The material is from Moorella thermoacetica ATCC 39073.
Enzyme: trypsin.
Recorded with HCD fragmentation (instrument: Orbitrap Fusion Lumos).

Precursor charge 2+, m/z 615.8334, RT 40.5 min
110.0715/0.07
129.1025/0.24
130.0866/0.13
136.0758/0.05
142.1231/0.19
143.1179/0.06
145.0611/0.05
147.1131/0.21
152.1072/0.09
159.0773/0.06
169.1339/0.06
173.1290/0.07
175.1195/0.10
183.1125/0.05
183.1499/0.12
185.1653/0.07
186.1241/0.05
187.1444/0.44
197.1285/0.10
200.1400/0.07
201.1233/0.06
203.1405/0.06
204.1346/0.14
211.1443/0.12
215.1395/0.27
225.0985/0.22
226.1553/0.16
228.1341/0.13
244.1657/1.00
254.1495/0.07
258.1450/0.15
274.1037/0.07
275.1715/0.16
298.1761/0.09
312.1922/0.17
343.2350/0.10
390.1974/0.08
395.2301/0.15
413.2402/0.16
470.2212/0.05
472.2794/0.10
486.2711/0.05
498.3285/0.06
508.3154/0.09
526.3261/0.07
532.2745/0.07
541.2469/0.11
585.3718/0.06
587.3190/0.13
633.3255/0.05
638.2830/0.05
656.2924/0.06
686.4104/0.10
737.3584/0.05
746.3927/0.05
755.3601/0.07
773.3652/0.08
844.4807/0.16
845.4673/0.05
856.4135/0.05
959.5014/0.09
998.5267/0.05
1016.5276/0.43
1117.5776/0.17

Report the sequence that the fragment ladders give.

Precursor m/z 615.8334, charge 2+, neutral mass 1229.652 Da.

Beginning at water plus a proton (19.018), read the y ions from the C-terminus:
y1 147.1131: +128.0953 = K
y2 244.1657: +97.0526 = P
y3 343.2350: +99.0693 = V
y4 472.2794: +129.0444 = E
y6 686.4104: +214.1310 = a gap consistent with L/I + T
y8 844.4807: +158.0703 = a gap consistent with A + S, or G + T
y9 959.5014: +115.0207 = D
y10 1016.5276: +57.0262 = G
y11 1117.5776: +101.0500 = T
MH+ exceeds the last y ion by 113.08, corresponding to L/I

So far the sequence reads LTGD<158.0703><214.1310>EVPK, with masses in place of the unread parts. L = Leu or Ile.

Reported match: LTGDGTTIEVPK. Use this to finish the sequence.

GT accounts for the 158.0703 gap (calc. 158.069).
TI accounts for the 214.1310 gap (calc. 214.132).
The peptide's calculated mass is 1229.650 Da.

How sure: 99%
Assignments:
- y1-H2O, 129.10
- y1-NH3, 130.09
- y1, 147.11
- int(TG), 159.08
- a2, 187.14
- b2-H2O, 197.13
- b2, 215.14
- y2-H2O, 226.16
- y2, 244.17
- b3-H2O, 254.15
- int(TGD), 274.10
- y3, 343.24
- y4, 472.28
- y6, 686.41
- y8, 844.48
- y9, 959.50
- y10-H2O, 998.53
- y10, 1016.53
- y11, 1117.58